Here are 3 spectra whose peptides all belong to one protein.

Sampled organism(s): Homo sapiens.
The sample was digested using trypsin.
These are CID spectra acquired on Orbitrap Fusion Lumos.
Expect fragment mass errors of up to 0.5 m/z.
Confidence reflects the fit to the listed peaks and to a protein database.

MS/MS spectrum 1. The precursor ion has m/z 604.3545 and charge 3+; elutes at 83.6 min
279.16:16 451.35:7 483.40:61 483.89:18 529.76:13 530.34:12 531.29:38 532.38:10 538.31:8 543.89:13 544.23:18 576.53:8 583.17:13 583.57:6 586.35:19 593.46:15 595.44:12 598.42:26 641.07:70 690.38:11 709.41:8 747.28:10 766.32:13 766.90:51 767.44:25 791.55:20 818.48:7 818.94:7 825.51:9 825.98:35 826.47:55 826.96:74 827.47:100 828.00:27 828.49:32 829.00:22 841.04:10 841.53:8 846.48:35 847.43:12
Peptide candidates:
1. [TMTpro]-K[TMTpro]LDAEDVIGSR, probability 99%
Peaks accounted for:
483.40	b3++
531.29	y5
532.38	y5 iso1
583.57	b5++
598.42	p-H2O+++
641.07	b6++
690.38	b7++
709.41	a1
747.28	b8++
818.94	b10++
846.48	y8
847.43	y8 iso1

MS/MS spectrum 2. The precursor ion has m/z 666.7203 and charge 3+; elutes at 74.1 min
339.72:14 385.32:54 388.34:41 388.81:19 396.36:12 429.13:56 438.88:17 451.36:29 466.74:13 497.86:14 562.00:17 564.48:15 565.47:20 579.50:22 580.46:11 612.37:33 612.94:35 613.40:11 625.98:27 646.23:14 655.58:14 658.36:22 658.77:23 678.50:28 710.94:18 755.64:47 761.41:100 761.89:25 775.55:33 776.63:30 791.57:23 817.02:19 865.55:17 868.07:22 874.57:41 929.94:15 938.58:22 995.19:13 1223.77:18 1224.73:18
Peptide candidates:
1. [TMTpro]-NINTFVETPVQK[TMTpro], probability 99%
Peaks accounted for:
339.72	y3++
388.34	y4++
438.88	y5++
451.36	y1
562.00	b7++
579.50	y2
580.46	y2 iso1
612.37	b8++
678.50	y3
775.55	y4
1223.77	b8

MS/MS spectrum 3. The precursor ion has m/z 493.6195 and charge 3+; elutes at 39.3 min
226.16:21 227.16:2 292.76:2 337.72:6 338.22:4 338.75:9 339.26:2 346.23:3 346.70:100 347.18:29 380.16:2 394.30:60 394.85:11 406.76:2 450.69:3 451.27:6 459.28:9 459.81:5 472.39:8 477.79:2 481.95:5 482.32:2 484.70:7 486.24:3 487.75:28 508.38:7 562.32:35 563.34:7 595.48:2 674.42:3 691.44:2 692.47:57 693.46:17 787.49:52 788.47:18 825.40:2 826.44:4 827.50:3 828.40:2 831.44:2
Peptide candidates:
1. [TMTpro]-EQPQPSGK[TMTpro], probability 98%
Peaks accounted for:
226.16	y1++
346.70	y4++
394.30	b4++
451.27	y1
459.28	y6++
487.75	p-H2O+++
508.38	y2
562.32	b2
563.34	b2 iso1
595.48	y3
674.42	y4-H2O
692.47	y4
693.46	y4 iso1
787.49	b4
788.47	b4 iso1

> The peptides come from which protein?
Proliferation marker protein Ki-67 (MKI67, P46013).